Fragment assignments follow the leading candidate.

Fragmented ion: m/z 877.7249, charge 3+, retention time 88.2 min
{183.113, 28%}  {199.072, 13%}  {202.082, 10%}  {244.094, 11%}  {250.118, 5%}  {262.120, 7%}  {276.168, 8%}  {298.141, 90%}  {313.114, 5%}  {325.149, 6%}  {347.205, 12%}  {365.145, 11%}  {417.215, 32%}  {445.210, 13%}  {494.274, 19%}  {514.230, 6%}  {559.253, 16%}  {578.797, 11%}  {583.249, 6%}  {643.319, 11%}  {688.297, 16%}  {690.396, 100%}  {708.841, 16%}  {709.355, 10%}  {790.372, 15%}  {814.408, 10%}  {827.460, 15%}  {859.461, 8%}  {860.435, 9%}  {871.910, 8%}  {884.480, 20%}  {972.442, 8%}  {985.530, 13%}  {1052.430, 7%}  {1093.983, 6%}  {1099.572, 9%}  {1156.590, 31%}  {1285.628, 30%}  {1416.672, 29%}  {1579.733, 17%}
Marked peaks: 276.168 is y2; 347.205 is y3; 494.274 is y4; 690.396 is y6; 827.460 is y7; 884.480 is y8; 985.530 is y9; 1099.572 is y10; 1156.590 is y11; 578.797 is y11++; 1285.628 is y12; 643.319 is y12++; 1416.672 is y13; 708.841 is y13++; 1579.733 is y14; 790.372 is y14++; 871.910 is y15++; 972.442 is y17++; 1093.983 is y19++; 183.113 is b2; 298.141 is b3; 445.210 is b4; 559.253 is b5; 688.297 is b6; 1052.430 is b9; 417.215 is a4; 202.082 is internal-SN; 244.094 is internal-NE; 262.120 is internal-FN; 365.145 is internal-SNY
Best candidate: (+26)-VGDFNESNYYMEGNTGHPVFATR, 90%
Modifications: an acetaldehyde adduct on the N-terminus | Calculated monoisotopic mass: 2630.1496 Da | Precursor error: +1.2 ppm | Bond coverage: 18 of 22 | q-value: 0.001

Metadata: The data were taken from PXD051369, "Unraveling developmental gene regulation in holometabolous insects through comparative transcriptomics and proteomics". The origin of the sample is Bombyx mori. The sample: material: whole animal; time: pupa, day 3 post-pupation; stage: pupa. The protease used was trypsin. Fragment spectra were generated by HCD and measured on Orbitrap Exploris 480.